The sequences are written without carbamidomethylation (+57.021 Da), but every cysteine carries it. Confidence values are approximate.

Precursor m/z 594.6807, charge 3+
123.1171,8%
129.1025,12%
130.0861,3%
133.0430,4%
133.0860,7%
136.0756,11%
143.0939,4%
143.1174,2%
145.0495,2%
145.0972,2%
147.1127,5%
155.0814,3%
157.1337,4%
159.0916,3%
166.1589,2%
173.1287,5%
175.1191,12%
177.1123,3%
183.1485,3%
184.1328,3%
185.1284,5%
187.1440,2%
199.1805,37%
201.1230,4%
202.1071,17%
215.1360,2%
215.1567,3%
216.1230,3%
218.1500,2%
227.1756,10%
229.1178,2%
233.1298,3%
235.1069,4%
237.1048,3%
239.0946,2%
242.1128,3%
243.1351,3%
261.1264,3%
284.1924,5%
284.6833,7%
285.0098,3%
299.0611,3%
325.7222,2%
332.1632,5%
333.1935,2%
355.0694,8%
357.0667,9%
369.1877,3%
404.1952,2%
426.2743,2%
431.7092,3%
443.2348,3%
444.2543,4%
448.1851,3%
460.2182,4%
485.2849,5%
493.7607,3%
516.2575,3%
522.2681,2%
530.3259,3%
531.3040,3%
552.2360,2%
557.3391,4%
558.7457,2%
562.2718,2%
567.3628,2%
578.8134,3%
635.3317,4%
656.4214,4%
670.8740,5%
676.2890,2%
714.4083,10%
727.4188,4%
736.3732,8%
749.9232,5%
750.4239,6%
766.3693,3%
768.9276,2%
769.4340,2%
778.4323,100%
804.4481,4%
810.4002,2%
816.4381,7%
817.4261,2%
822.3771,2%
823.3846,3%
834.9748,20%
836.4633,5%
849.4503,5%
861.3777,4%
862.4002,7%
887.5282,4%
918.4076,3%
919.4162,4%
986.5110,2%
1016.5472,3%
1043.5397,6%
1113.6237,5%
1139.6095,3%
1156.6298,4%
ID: LLGAGTRPEPFLLIER - almost certain, 99%
Mods: none
Cleavages seen: 9 of 15
Protein's organism: Ectocarpus siliculosus
Fragment ions: 778.43 = y14++ | 199.18 = a2 | 834.97 = y15++ | 175.12 = y1 | 227.18 = b2 | 714.41 = y12++ | 750.42 = y13++ 13C | 284.19 = b3 | 1113.62 = y9 | 749.92 = y13++ | 887.53 = y7 | 804.45 = b15++ | 530.33 = y4 | 1139.61 = b11 | 769.43 = y14-H2O++
Looks chimeric with: IAM(ox)LAILGHITAQNFR (3+, m/z 595.67): 185.13 = b2 | 332.16 = b3 | 736.37 = y6 | 849.45 = y7 | 986.51 = y8 | 1043.54 = y9

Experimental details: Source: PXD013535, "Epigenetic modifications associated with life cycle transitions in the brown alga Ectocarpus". Source organism: Ectocarpus siliculosus. Conditions of this sample: strain: Ec32; material: histones from isolated nuclei; extract: acid-extracted histones, SDS-PAGE gel band, protease digest. enzyme=trypsin. Acquisition: HCD on Q Exactive HF-X.